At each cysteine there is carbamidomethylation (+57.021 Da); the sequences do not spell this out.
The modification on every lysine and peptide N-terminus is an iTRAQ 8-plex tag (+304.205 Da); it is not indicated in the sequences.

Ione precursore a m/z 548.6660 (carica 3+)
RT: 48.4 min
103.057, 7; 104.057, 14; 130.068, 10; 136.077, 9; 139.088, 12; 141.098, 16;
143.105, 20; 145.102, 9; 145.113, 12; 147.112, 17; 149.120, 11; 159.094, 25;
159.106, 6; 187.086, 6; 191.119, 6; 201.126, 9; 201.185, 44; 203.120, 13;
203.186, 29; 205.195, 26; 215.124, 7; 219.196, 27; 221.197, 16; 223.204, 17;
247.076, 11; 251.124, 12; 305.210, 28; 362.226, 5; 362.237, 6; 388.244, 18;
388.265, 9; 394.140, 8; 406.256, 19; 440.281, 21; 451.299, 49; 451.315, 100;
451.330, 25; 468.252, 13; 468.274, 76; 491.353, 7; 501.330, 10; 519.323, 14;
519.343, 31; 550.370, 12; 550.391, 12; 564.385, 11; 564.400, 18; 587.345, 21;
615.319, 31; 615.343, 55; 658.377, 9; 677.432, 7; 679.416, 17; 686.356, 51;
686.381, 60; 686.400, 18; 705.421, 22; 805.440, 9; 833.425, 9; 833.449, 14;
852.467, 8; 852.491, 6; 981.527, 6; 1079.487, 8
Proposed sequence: TIWFELVK (0.99)
Modified residues: only the fixed ones
Formula: C66[13C]14H126N16[15N]2O18
Calculated monoisotopic mass: 1642.9908 Da
Mass error: -8.9 ppm
Intensity explained: 24%
Bonds covered: 7 of 7
Source protein: Myosin XVB (TRAF3IP3, A0ABI8AM59)
Position in protein: 567-574
Species: Felis catus
Residues the ladder does not order: none
Peak assignments:
103.057, 7 ?; 104.057, 14 ?; 130.068, 10 ?; 136.077, 9 ?; 139.088, 12 ?; 141.098, 16 ?;
143.105, 20 ?; 145.102, 9 ?; 145.113, 12 ?; 147.112, 17 ?; 149.120, 11 ?; 159.094, 25 imm(W);
159.106, 6 ?; 187.086, 6 ?; 191.119, 6 ?; 201.126, 9 ?; 201.185, 44 ?; 203.120, 13 ?;
203.186, 29 ?; 205.195, 26 ?; 215.124, 7 ?; 219.196, 27 ?; 221.197, 16 ?; 223.204, 17 ?;
247.076, 11 ?; 251.124, 12 ?; 305.210, 28 cleaved tag; 362.226, 5 ?; 362.237, 6 ?; 388.244, 18 y4-NH3++;
388.265, 9 ?; 394.140, 8 ?; 406.256, 19 b1; 440.281, 21 ?; 451.299, 49 ?; 451.315, 100 y1;
451.330, 25 ?; 468.252, 13 ?; 468.274, 76 ?; 491.353, 7 a2; 501.330, 10 b2-H2O; 519.323, 14 ?;
519.343, 31 b2; 550.370, 12 ?; 550.391, 12 y2; 564.385, 11 ?; 564.400, 18 ?; 587.345, 21 ?;
615.319, 31 ?; 615.343, 55 ?; 658.377, 9 ?; 677.432, 7 a3; 679.416, 17 ?; 686.356, 51 ?;
686.381, 60 ?; 686.400, 18 ?; 705.421, 22 b3; 805.440, 9 ?; 833.425, 9 ?; 833.449, 14 ?;
852.467, 8 ?; 852.491, 6 b4; 981.527, 6 b5; 1079.487, 8 ?

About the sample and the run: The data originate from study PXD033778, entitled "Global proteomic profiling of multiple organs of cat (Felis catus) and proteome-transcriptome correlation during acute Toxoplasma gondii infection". Sample from Felis catus. The sample: time: 7 days post-infection. Digestion of the proteins employed trypsin. Spectrometer: TripleTOF 5600.